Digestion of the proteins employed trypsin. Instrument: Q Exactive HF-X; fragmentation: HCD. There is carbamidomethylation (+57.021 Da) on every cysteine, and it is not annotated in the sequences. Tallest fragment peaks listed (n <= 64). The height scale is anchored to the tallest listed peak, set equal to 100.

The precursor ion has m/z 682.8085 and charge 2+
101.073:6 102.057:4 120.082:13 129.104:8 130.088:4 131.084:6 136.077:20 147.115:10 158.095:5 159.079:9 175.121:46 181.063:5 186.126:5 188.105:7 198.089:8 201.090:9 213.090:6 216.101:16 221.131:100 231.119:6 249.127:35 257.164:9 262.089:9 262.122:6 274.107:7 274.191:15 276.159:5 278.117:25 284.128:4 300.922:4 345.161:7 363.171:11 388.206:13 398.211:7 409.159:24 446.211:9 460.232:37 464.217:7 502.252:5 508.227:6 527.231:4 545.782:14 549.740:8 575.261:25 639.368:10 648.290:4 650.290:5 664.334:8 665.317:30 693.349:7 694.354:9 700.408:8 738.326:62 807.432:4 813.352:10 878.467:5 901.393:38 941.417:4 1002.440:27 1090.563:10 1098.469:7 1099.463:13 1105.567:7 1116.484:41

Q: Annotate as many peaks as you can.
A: y1 (175.121), y4 (460.232), y5 (575.261), y6 (738.326), y7 (901.393), y8 (1002.440), y9 (1116.484), b2 (249.127), b3 (363.171), b4 (464.217), y1-NH3 (158.095), y9-H2O (1098.469), y9-NH3 (1099.463), y9-H2O²⁺ (549.740), b2-H2O (231.119), b3-H2O (345.161), b4-H2O (446.211), a2 (221.131), internal-NT-CO (188.105), internal-NT-H2O (198.089), internal-NT (216.101), internal-FN (262.122), imm F (120.082), imm Y (136.077)

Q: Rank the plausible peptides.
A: {"TFNTYYDGNNR": "confident, 99%"}

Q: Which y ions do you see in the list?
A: y1, y4, y5, y6, y7, y8 and y9.